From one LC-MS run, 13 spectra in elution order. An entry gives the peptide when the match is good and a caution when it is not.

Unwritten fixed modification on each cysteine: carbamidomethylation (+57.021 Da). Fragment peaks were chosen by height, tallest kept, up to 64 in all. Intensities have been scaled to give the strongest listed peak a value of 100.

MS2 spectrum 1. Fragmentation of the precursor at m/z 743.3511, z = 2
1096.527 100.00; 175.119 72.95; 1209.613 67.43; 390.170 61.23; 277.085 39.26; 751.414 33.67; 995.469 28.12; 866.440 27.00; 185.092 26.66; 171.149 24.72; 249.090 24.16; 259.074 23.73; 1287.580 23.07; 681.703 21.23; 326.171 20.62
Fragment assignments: 175.119 is y1 | 249.090 is a2 | 259.074 is b2-H2O | 277.085 is b2 | 326.171 is b3-CH4SO | 390.170 is b3 | 751.414 is y6 | 866.440 is y7 | 995.469 is y8 | 1096.527 is y9 | 1209.613 is y10
Peptide: M[Oxidation]ELTEDTW[Trp->Kynurenin]SVVR (good)
Source protein: Transcription termination/antitermination protein NusG (nusG, A0AAJ5SHC6); Location: 222-233; Observed mass: 1484.688 Da

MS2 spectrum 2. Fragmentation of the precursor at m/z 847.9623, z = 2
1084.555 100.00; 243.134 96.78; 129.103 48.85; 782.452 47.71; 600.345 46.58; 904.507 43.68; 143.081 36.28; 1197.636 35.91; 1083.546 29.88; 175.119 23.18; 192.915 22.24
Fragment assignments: 129.103 is y1-H2O | 243.134 is b2 | 782.452 is y7 | 1083.546 is y10 | 1084.555 is y10 13C
Peptide: ELLAAIGEDPDRPGLK with an M+1 precursor (tentative)
Observed mass: 1693.910 Da (M+1 peak)

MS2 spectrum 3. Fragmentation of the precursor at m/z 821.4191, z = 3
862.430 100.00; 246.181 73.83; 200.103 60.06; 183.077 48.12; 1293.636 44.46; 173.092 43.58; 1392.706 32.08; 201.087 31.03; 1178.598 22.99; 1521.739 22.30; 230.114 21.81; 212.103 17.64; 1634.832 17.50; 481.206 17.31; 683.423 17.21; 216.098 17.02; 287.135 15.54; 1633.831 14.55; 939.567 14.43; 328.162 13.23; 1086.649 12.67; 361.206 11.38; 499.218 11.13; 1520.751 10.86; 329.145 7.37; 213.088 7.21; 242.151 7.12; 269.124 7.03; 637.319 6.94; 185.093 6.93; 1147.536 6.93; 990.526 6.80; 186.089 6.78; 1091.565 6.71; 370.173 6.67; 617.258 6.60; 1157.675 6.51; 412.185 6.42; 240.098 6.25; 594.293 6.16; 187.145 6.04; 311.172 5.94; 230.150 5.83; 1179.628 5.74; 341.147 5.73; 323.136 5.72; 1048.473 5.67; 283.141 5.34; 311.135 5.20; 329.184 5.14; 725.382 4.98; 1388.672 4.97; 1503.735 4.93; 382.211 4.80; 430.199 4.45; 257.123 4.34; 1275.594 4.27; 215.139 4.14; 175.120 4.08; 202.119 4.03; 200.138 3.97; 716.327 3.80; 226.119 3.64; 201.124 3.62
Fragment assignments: 173.092 is int(TA) | 183.077 is b2-NH3 | 186.089 is int(AN) | 187.145 is int(TI-CO) | 200.103 is b2 | 215.139 is int(TI) | 216.098 is int(NT) | 226.119 is int(PQ) | 230.150 is int(TK) | 242.151 is int(LQ) | 246.181 is y2 | 269.124 is int(TAN-H2O) | 287.135 is int(TAN) | 311.135 is b3-H2O | 311.172 is int(NTI-H2O) | 329.145 is b3 | 329.184 is int(NTI) | 361.206 is y3 | 412.185 is b4-H2O | 430.199 is b4 | 617.258 is int(PQFED) | 637.319 is y5 | 716.327 is b7 | 862.430 is y7 | 990.526 is y8 | 1091.565 is y9 | 1178.598 is y10 | 1293.636 is y11 | 1392.706 is y12 | 1503.735 is y13-NH3 | 1520.751 is y13 | 1633.831 is y14 | 1634.832 is y14 13C
Peptide: AQQ[Deamidated]TANTILQVDSTKPQFEDVK (fair); alternatively AQQTANTILQ[Deamidated]VDSTKPQFEDVK (speculative); alternatively AQQTAN[Deamidated]TILQVDSTKPQFEDVK (speculative)
Observed mass: 2461.235 Da

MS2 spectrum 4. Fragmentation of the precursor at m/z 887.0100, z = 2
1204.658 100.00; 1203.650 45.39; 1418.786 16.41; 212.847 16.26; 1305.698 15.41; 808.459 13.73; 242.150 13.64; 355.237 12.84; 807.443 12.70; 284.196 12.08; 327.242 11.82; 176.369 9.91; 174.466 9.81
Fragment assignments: 242.150 is int(GIA) | 284.196 is b3 | 355.237 is b4 | 807.443 is y7 | 1203.650 is y11 | 1204.658 is y11 13C
Peptide: LGIALTPLDAPHQGLQK with an M+1 precursor (good)
Observed mass: 1772.005 Da (M+1 peak)

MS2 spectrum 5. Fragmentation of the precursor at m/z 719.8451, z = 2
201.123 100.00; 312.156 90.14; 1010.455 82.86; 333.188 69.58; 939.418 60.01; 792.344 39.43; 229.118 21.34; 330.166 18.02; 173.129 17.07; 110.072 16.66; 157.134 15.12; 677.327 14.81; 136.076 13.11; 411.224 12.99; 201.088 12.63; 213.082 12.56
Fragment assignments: 201.123 is a2 | 229.118 is b2 | 312.156 is b3-H2O | 330.166 is b3 | 333.188 is y3 | 411.224 is b4-H2O | 677.327 is y6 | 792.344 is y7 | 939.418 is y8 | 1010.455 is y9
Peptide: DLTVAFDTQN[Deamidated]GTR (good)
Source protein: ABC transporter ATP-binding protein (MLI01_17740, A0A4Y4B7W5); Location: 13-25; Observed mass: 1437.676 Da

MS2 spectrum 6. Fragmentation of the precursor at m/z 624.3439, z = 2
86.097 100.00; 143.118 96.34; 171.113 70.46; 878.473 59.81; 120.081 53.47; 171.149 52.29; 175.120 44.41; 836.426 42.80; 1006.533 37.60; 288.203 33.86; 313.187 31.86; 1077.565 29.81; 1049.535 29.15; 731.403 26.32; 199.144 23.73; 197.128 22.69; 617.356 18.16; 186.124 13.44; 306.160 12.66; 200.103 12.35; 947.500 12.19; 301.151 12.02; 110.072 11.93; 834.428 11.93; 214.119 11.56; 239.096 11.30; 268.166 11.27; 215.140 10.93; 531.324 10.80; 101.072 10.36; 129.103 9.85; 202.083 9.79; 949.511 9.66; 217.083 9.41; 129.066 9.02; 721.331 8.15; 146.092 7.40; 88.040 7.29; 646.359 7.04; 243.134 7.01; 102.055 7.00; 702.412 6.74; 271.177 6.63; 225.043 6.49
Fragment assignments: 86.097 is Imm-L/I | 101.072 is int(AG-CO) | 120.081 is Imm-F | 129.066 is int(AG) | 143.118 is a2 | 171.113 is b2 | 175.120 is y1 | 200.103 is int(AGA) | 202.083 is int(NS) | 215.140 is int(Q[Deamidated]I-CO) | 217.083 is int(SQ[Deamidated]) | 243.134 is int(Q[Deamidated]I) | 271.177 is y2-NH3 | 288.203 is y2 | 313.187 is int(LAGA) | 617.356 is y5 | 731.403 is y6 | 878.473 is y7 | 949.511 is y8 | 1006.533 is y9 | 1077.565 is y10
Peptide: GLAGAFNSQ[Deamidated]ILR (good)
Observed mass: 1246.673 Da

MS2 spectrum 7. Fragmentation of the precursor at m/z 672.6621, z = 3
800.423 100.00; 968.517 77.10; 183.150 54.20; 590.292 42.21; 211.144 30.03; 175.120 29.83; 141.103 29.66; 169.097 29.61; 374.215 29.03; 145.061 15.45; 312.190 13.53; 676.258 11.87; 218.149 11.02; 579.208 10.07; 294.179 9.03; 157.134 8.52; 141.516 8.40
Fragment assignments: 141.103 is int(AP-CO) | 145.061 is b2 | 169.097 is int(AP) | 175.120 is y1 | 183.150 is int(PL-CO) | 211.144 is int(PL) | 294.179 is int(PLT-H2O) | 312.190 is int(PLT) | 374.215 is y3 | 579.208 is b6 | 590.292 is y5 | 676.258 is b7 | 800.423 is y7 | 968.517 is y9
Peptide: SGN[Deamidated]GFDPLTSAPAPITDAQR (good)
Source protein: Aspartate--tRNA ligase (aspS, A0ACD4B8C9); Location: 560-579; Observed mass: 2014.964 Da

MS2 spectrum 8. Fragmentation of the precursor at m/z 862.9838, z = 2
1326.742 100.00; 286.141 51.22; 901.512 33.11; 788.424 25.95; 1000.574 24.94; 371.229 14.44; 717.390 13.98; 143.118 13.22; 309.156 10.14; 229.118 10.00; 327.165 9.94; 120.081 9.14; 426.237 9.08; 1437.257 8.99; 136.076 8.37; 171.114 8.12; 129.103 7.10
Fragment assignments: 143.118 is int(GI-CO) | 171.114 is int(GI) | 229.118 is b2 | 286.141 is b3 | 309.156 is int(PTQ-H2O) | 327.165 is int(PTQ) | 426.237 is int(PTQV) | 717.390 is y7 | 788.424 is y8 | 901.512 is y9 | 1000.574 is y10 | 1326.742 is y13
Peptide: LDGIPTQVLAGALTQ[Deamidated]AR (fair)
Observed mass: 1723.953 Da

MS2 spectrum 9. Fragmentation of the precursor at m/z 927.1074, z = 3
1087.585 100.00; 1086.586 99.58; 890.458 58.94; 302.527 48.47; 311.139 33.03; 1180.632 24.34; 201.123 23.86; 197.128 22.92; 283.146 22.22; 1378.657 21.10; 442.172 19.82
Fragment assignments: 197.128 is int(PV) | 201.123 is int(LS) | 283.146 is a2 | 311.139 is b2 | 442.172 is b3 | 890.458 is y9 | 1086.586 is y11 | 1087.585 is y11 13C
Peptide: FYMVDGNLSDYGSEIPVSLEGAQGTK with an M+2 precursor (tentative)
Observed mass: 2778.300 Da (M+2 peak)

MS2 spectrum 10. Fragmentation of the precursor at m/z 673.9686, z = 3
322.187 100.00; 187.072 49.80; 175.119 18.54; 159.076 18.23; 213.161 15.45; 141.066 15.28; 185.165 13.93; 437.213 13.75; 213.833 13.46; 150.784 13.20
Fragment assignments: none
Peptide: not identified
Observed mass: 2018.884 Da

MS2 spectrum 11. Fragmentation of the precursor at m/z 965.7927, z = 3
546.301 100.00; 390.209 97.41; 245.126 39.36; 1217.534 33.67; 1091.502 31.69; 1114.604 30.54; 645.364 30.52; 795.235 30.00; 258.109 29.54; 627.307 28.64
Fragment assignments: 245.126 is y2-NH3 | 258.109 is int(AGE) | 390.209 is y4 | 546.301 is y6 | 627.307 is b8 | 645.364 is y7
Peptide: AVAGEAGAPFYSISGSDFVEM[Oxidation]FVGVGASR with an M+1 precursor (tentative)
Observed mass: 2894.356 Da (M+1 peak)

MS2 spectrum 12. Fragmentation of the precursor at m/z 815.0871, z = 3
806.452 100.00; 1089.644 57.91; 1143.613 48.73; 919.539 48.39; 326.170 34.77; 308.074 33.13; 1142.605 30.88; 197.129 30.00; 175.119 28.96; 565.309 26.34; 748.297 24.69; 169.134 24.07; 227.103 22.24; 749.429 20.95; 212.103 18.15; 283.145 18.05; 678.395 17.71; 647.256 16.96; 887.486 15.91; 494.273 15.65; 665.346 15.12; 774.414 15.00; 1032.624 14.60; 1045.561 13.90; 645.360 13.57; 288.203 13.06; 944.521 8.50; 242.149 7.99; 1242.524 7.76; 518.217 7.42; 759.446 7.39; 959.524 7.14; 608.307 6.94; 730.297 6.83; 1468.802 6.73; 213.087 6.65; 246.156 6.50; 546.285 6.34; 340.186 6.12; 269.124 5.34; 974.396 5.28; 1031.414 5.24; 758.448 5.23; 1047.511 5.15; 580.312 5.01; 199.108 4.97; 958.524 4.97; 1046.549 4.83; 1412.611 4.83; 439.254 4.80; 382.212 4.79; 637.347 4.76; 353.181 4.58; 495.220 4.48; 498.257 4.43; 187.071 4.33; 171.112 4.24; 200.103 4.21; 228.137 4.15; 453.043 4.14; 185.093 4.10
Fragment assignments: 175.119 is y1 | 283.145 is a2 | 288.203 is y2 | 546.285 is y4 | 645.360 is y5 | 758.448 is y6 | 759.446 is y6 13C | 887.486 is y7 | 944.521 is y17-H2O++ | 958.524 is y8 | 959.524 is y8 13C | 1045.561 is y9 | 1142.605 is y10 | 1143.613 is y10 13C
Peptide: YFPEPDLLPVEPSAELVEELR with an M+1 precursor (good)
Observed mass: 2442.239 Da (M+1 peak)

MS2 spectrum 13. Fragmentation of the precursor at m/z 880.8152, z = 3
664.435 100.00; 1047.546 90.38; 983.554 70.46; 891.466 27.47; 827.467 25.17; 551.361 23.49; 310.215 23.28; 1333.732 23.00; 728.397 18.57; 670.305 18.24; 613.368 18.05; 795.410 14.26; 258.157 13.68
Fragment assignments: 258.157 is y2-CH4SO | 310.215 is b3 | 551.361 is b5 | 613.368 is y5-CH4SO | 664.435 is b6 | 728.397 is y6-CH4SO | 827.467 is y7-CH4SO | 891.466 is y7 | 983.554 is y9-CH4SO | 1047.546 is y9 | 1333.732 is b13
Peptide: PLVIQLPIGAESDFIGVVDLIEM[Oxidation]R (good)
Observed mass: 2639.424 Da

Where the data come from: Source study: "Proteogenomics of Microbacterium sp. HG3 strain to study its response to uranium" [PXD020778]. This one is from Microbacterium sp. Conditions of this sample: strain: HG3. Proteolysis was carried out with trypsin. Tandem mass spectra were obtained on Q Exactive HF.